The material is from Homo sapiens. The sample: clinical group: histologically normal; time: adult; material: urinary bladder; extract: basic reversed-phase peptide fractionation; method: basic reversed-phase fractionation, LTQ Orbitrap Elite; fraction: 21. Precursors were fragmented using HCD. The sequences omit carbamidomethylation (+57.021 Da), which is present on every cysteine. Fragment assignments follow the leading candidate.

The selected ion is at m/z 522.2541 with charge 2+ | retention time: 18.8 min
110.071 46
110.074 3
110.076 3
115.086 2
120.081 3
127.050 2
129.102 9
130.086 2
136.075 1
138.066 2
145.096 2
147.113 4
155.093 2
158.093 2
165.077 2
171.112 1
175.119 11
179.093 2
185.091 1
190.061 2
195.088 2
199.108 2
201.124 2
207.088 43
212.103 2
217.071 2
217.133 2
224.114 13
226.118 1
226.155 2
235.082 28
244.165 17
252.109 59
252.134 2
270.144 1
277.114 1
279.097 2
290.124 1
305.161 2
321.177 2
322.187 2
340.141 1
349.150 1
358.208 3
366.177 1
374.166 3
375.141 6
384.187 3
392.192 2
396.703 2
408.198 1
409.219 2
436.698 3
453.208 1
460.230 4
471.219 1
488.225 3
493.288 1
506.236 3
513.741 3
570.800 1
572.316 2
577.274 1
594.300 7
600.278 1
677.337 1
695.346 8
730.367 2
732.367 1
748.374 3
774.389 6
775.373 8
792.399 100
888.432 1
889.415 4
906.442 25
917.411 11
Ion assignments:
  175.119 y1
  322.187 y2
  409.219 y3
  594.300 y5
  695.346 y6
  792.399 y7
  396.703 y7^2
  906.442 y8
  252.109 b2
  158.093 y1-17
  305.161 y2-17
  392.192 y3-17
  506.236 y4-17
  577.274 y5-17
  677.337 y6-18
  774.389 y7-18
  775.373 y7-17
  888.432 y8-18
  889.415 y8-17
  235.082 b2-17
  224.114 a2
  513.741 parent-17^2
  171.112 int PT-28
  199.108 int PT
  212.103 int NP
  252.134 int PTA-18
  270.144 int PTA
  349.150 int NSF
  374.166 int TANS
  384.187 int NPTA
  471.219 int PTANS
  110.071 imm H
  120.081 imm F
Assignment: HNPTANSFR, probability 99%
PTMs: none; Elemental formula: C44H66N16O14; Protein: Vasodilator-stimulated phosphoprotein (VASP, P50552); Location: 40-48; Species: Homo sapiens